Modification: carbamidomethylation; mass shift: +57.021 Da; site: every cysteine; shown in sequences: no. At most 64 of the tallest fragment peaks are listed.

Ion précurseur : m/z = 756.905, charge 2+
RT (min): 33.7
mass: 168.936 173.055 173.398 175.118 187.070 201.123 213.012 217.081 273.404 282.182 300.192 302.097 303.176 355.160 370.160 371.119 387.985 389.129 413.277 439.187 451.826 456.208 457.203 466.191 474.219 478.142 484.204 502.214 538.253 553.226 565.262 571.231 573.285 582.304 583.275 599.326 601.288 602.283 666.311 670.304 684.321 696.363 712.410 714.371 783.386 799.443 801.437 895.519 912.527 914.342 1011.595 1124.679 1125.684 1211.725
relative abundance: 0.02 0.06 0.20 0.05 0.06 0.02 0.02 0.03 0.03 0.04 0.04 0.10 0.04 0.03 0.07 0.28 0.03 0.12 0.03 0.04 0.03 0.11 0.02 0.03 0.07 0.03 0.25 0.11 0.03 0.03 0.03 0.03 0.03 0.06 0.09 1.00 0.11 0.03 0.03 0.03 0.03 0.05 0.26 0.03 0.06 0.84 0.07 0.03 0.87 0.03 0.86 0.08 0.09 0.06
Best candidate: DGESIVLSLPAQQR
Confidence in the match: 0.99
Mods: none
Elemental formula: C64H109N19O23
Bond coverage: 10 of 13
Taxon: Ferrimicrobium acidiphilum
Neutral mass: 1511.795 Da
Ions assigned:
599.326 y5
912.527 y8
1011.595 y9
799.443 y7
371.119 b4-H2O
712.410 y6
484.204 b5-H2O
389.129 b4
601.288 b6
502.214 b5
302.097 b3
583.275 b6-H2O
1125.684 y10 13C
1124.679 y10
474.219 a5
783.386 b8-H2O
1211.725 y11
187.070 GE internal
582.304 y5-NH3
173.055 b2
175.118 y1
696.363 b7-H2O
282.182 LPA internal
300.192 SIV internal
303.176 y2
217.081 ES internal
413.277 SIVL internal
573.285 a6
714.371 b7
201.123 SI internal

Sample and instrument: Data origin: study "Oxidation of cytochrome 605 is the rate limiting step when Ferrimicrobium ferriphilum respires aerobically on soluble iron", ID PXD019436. The sample is from Ferrimicrobium acidiphilum DSM 19497. Sample conditions: run type: fraction series; strain: DSM 19497; material: cells; fraction: basic reverse phase fraction 08. The proteins were cleaved with trypsin. The instrument in this experiment was Orbitrap Fusion; ions were fragmented by HCD.